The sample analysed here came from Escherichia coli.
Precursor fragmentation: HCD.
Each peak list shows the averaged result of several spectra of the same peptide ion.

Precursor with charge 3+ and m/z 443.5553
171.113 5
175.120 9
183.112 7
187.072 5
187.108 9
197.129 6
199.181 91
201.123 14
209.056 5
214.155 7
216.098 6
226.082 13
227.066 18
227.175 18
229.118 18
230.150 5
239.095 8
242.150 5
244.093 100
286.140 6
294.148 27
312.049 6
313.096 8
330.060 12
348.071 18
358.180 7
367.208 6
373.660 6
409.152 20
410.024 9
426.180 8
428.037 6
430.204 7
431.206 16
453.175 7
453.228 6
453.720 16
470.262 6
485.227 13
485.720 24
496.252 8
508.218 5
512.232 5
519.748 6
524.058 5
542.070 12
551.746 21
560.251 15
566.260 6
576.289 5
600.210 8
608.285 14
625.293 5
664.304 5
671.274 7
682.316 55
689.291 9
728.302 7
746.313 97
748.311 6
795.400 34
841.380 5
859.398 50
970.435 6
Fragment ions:
294.148,y2 +M(ox)K
431.206,y3 +H
560.251,y4 +E
689.291,y5 +E
746.313,y6 +G
373.660,y6 2+
859.398,y7 +L
430.204,y7 2+
551.746,y9 2+ +DQ
608.285,y10 2+ +L
227.175,b2 +IL
470.262,b4 +DQ
230.150,y2-CH4SO
367.208,y3-CH4SO
496.252,y4-CH4SO
625.293,y5-CH4SO
671.274,y5-H2O
682.316,y6-CH4SO
728.302,y6-H2O
795.400,y7-CH4SO
841.380,y7-H2O
970.435,y8-NH3
485.227,y8-H2O 2+
485.720,y8-NH3 2+
519.748,y9-CH4SO 2+
576.289,y10-CH4SO 2+
453.228,b4-NH3
199.181,a2
171.113,int. LG
187.072,int. GE
201.123,int. LD-CO
214.155,int. QL-CO
216.098,int. DQ-CO
229.118,int. LD
242.150,int. QL
244.093,int. DQ
453.175,int. GEEH
Leading candidate: ILDQLGEEHM(ox)K [very strong, 99%]
Modifications: oxidation on M10
Formula: C56H93N15O20S
Intensity explained: 75%
From protein: Phosphopentomutase (deoB, P0A6K6)
Position in protein: 152-162
Species: Escherichia coli
Residues whose order the peaks leave open: D3-Q4, M10-K11